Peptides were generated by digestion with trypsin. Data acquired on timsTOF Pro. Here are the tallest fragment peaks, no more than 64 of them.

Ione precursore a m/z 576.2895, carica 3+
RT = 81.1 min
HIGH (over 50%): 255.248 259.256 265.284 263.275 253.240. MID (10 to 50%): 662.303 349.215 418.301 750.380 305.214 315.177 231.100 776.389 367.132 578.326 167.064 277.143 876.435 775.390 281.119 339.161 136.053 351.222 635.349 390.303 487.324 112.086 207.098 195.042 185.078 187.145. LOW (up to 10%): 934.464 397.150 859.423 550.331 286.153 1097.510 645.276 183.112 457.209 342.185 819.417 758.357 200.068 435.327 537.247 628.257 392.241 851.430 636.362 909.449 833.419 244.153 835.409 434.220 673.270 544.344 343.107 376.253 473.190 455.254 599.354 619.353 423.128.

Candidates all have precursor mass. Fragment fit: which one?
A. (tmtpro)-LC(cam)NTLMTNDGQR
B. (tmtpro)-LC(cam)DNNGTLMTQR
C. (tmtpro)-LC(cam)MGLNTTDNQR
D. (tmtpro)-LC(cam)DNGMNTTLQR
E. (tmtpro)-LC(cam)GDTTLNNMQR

E; (tmtpro)-LC(cam)GDTTLNNMQR.

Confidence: 99%
Matched peaks: {"Imm-R-NH3": 112.086, "y2-NH3": 286.153, "cleaved tag": 305.214, "a1": 390.303, "b1": 418.301, "y3": 434.220, "a2": 550.331, "b2": 578.326, "b3": 635.349, "y5-NH3": 645.276, "y5": 662.303, "b4": 750.380, "y6-NH3": 758.357, "y6": 775.390, "b5-H2O": 833.419, "b5": 851.430, "y7-NH3": 859.423, "y7": 876.435, "b6-H2O": 934.464}